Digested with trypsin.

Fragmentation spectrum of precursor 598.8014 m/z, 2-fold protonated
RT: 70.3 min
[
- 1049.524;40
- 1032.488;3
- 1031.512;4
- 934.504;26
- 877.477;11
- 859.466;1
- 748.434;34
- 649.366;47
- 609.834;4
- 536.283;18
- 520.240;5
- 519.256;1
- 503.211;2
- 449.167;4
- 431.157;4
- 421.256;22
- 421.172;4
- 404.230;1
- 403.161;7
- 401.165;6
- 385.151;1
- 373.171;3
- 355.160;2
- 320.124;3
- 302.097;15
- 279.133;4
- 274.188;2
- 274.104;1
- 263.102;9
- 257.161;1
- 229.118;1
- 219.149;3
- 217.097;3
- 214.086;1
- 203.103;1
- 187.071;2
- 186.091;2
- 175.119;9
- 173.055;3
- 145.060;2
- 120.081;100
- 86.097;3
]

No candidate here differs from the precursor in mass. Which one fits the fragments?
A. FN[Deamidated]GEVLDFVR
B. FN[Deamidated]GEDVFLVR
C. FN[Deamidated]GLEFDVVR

The answer is FN[Deamidated]GEVLDFVR, option A. Matched b and y ion counts: 12 for A, 9 for B and 7 for C.

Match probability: 99%
Labelled peaks:
y1: 175.119
y2: 274.188
y3: 421.256
y4: 536.283
y5: 649.366
y6: 748.434
y7: 877.477
y8: 934.504
y9: 1049.524
b2: 263.102
b3: 320.124
b4: 449.167
y2-NH3: 257.161
y3-NH3: 404.230
y4-NH3: 519.256
y7-H2O: 859.466
y9-H2O: 1031.512
b4-H2O: 431.157
a4: 421.172
internal N[Deamidated]G-CO: 145.060
internal N[Deamidated]G: 173.055
internal GE: 187.071
internal EV: 229.118
internal N[Deamidated]GE: 302.097
internal N[Deamidated]GEV: 401.165
L/I immonium: 86.097
F immonium: 120.081